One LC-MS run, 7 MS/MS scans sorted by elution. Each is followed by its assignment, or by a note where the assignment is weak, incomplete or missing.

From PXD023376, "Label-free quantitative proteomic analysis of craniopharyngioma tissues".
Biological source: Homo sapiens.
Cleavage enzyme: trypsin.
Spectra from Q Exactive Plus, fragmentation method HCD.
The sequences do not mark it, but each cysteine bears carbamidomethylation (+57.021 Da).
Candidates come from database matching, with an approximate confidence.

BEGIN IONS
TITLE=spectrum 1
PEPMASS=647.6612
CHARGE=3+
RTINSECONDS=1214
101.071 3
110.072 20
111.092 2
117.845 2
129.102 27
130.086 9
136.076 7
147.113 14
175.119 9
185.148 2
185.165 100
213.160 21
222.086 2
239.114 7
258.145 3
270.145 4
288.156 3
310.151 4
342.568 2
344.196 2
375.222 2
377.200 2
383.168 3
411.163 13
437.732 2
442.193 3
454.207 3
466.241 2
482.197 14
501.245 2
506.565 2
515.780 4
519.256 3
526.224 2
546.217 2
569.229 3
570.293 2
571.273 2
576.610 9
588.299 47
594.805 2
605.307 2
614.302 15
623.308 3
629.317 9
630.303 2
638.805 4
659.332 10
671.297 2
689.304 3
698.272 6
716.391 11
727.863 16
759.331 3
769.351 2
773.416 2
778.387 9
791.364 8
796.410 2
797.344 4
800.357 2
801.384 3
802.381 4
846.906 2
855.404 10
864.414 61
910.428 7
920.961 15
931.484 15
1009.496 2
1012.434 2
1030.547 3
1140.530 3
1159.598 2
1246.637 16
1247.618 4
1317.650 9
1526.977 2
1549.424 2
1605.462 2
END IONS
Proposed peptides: unknown
Observed mass: 1939.962 Da

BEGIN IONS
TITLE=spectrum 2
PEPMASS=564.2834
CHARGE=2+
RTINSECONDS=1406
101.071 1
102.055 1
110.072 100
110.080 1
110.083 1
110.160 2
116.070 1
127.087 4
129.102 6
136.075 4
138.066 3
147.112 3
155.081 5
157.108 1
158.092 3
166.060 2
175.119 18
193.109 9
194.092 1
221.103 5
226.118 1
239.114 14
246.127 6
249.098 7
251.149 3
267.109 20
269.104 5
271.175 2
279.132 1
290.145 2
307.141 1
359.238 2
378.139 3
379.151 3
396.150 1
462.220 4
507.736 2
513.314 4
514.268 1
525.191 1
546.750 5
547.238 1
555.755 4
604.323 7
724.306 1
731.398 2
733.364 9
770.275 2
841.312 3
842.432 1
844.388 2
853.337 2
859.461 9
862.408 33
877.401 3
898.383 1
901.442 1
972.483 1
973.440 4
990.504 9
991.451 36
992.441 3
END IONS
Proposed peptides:
  HMQNSEIIR (0.70)
Observed mass: 1126.552 Da
Labelled peaks: 110.07 (Imm-H), 175.12 (y1), 859.46 (y7), 990.50 (y8), 269.10 (b2), 158.09 (y1-NH3), 379.15 (b3-H2O), 731.40 (y6), 271.18 (y2-NH3), 972.48 (y8-H2O), 842.43 (y7-NH3), 101.07 (Imm-Q), 102.06 (Imm-E), 157.11 (y1-H2O)

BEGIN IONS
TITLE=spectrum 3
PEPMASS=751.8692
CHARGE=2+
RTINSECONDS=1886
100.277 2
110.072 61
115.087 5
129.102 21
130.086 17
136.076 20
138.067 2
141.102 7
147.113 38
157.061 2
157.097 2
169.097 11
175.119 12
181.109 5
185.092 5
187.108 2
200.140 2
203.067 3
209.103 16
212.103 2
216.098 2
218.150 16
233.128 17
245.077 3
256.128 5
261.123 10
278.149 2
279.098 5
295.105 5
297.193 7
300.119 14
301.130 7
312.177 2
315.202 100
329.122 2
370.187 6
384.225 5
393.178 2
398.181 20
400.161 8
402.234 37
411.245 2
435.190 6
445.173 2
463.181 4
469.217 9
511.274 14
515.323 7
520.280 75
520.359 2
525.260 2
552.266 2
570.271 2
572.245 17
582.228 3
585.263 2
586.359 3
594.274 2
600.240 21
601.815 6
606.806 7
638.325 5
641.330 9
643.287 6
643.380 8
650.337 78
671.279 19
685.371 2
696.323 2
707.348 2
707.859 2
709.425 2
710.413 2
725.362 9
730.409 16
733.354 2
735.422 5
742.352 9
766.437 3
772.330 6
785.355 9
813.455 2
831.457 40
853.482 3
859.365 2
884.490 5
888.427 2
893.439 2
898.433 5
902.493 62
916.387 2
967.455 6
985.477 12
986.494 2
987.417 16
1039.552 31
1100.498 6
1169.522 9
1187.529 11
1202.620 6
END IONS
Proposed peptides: no peptide assigned
Observed mass: 1501.724 Da

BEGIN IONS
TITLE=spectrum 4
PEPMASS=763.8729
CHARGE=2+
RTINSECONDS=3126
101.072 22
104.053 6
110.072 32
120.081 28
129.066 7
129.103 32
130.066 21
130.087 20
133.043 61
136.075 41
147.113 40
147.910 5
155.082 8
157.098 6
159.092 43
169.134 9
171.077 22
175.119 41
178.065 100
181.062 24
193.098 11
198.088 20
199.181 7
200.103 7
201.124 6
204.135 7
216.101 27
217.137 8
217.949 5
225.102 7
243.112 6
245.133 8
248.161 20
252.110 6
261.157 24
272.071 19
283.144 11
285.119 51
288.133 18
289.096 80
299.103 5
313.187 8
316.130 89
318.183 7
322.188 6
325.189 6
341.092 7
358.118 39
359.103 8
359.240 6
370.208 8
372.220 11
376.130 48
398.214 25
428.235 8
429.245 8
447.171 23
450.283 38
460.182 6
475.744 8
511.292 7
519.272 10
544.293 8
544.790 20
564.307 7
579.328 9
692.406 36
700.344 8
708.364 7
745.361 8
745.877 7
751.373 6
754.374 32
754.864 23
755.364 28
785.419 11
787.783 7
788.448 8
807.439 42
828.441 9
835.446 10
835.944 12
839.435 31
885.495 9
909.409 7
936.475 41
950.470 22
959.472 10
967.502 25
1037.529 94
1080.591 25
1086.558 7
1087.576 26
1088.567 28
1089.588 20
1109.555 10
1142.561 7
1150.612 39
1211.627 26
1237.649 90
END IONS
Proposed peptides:
  WEMIQAQELHNK (0.98)
Mods: none
Elemental formula: C67H103N19O20S
Calculated mass: 1525.7347 Da
Explained intensity: 28%
Bond coverage: 8 of 11
Species: Homo sapiens
Observed mass: 1525.731 Da
Labelled peaks: 316.13 (b2), 159.09 (Imm-W), 147.11 (y1), 129.10 (y1-H2O), 110.07 (Imm-H), 839.44 (y7), 755.36 (p-NH3^2+), 1211.63 (y10), 398.21 (y3), 967.50 (y8), 1080.59 (y9), 261.16 (y2), 447.17 (b3), 754.86 (p-H2O^2+), 101.07 (Imm-Q), 950.47 (y8-NH3), 130.09 (y1-NH3), 288.13 (a2), 475.74 (y8-NH3^2+), 313.19 (int IQA), 511.29 (y4), 751.37 (y6-NH3), 104.05 (Imm-M)
Probable co-eluting peptide: CQSLTEDLEFRK [z=2] - 289.10 (b2), 376.13 (b3), 450.28 (y3), 579.33 (y4), 692.41 (y5), 807.44 (y6), 936.48 (y7), 1037.53 (y8), 1150.61 (y9), 1237.65 (y10)

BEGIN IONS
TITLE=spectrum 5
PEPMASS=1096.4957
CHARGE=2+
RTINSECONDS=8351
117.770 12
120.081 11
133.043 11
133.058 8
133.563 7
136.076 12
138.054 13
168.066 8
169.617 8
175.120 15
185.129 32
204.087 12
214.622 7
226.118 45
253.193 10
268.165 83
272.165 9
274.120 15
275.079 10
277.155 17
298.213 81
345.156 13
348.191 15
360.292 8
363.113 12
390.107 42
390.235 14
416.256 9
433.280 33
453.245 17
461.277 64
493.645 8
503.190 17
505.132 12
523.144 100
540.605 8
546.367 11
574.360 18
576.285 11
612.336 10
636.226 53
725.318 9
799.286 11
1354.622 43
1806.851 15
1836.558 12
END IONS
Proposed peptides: none found
Observed mass: 2190.977 Da

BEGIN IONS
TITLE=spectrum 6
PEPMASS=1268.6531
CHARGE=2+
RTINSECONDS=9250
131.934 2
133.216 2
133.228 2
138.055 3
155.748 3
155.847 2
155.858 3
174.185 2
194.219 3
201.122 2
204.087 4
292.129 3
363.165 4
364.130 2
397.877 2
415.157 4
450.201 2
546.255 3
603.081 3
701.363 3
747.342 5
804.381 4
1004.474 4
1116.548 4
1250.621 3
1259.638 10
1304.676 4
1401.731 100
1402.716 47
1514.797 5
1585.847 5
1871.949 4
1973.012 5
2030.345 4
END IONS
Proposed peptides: no reliable match
Observed mass: 2535.292 Da

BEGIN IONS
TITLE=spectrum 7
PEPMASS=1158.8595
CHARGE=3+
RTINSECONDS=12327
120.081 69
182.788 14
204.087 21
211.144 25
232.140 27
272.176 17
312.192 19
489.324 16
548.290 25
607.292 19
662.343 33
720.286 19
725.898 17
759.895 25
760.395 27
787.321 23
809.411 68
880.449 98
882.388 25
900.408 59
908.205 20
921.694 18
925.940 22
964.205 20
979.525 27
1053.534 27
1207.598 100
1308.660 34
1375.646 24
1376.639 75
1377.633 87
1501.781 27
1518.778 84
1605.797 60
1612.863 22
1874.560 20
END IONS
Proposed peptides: no confident match
Observed mass: 3473.557 Da